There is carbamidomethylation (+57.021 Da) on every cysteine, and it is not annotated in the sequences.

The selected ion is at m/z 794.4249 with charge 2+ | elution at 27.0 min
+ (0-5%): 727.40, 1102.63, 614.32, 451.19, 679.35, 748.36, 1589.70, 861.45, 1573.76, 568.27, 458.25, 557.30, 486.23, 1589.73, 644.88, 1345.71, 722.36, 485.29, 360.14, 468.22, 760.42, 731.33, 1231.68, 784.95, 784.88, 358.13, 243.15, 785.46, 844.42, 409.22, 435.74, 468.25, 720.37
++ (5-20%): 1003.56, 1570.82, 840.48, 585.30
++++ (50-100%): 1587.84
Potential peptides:
* KNNEVYLIEVNPR, probability 0.99
Molecular formula: C70H114N20O22; Mass error: -4.0 ppm; Explained intensity: 81%; Backbone bonds with an ion: 8 of 12; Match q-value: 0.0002; Organism: Escherichia coli; Peptide ends: one end was not made by the enzyme; Stretches of unproven order: K1-N2, V10-R13
Fragment assignments:
243.15  b2
468.22  b4-H2O
468.25  y4-NH3
485.29  y4
486.23  b4
568.27  b5-NH3
585.30  b5
614.32  y5
720.37  a6
727.40  y6
731.33  b6-NH3
748.36  b6
840.48  y7
844.42  b7-NH3
861.45  b7
1003.56  y8
1102.63  y9
1231.68  y10
1345.71  y11
1587.84  precursor

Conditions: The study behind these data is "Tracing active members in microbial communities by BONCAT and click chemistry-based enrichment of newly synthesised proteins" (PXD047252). Organisms in this study: Saccharomyces cerevisiae and Escherichia coli str. K-12 substr. W3110. Conditions of this sample: extract: newly synthesised protein eluate (amino acid-blocked streptavidin beads). The protease used was trypsin. MS/MS acquired on Bruker Daltonics timsTOF series.